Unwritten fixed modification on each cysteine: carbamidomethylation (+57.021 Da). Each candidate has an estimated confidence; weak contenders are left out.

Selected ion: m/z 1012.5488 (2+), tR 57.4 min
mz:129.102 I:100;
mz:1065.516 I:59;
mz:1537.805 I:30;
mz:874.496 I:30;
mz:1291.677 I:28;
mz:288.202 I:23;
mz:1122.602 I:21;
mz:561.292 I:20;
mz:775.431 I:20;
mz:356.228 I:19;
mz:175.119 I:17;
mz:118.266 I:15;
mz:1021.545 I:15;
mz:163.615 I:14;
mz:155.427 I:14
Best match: IKNMNSTLTFVTLSGELR, 90%
Modifications: none
Theoretical neutral mass: 2023.0772 Da
Backbone bonds with an ion: 8 of 17
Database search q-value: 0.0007
From protein: Phenazine biosynthesis-like domain-containing protein (PBLD, P30039)
Location: 94-111
Measured neutral mass: 2023.083 Da
Explained peaks: 175.119 y1 | 288.202 y2 | 561.292 y5 | 775.431 y7 | 874.496 y8 | 1122.602 y10 | 1537.805 y14 | 356.228 b3

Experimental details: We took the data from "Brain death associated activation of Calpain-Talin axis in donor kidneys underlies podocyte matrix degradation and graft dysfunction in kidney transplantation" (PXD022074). The sample was obtained from Homo sapiens. Experimental condition: run type: fraction series; material: kidney cortex biopsy, pooled; fraction: gel slice 17. The enzyme used for digestion was trypsin. Acquired on Q Exactive HF.